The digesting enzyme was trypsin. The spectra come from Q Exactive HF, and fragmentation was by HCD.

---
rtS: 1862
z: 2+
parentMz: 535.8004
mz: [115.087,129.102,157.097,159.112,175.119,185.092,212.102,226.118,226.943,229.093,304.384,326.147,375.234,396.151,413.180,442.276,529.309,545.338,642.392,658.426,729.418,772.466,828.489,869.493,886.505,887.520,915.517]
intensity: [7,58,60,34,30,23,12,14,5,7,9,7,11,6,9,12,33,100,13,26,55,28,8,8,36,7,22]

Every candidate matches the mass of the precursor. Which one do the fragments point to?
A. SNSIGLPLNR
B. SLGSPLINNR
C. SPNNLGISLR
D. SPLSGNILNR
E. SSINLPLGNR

Answer: C
Counting the matched b and y ions gives 1 for A, 1 for B, 8 for C, 3 for D and 1 for E.

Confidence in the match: near certain
Assignments: a2 157.097 | y1 175.119 | b2 185.092 | int PN 212.102 | int NN 229.093 | int PNN 326.147 | y3 375.234 | b4-NH3 396.151 | b4 413.180 | y5 545.338 | y6 658.426 | y7 772.466 | y8-NH3 869.493 | y8 886.505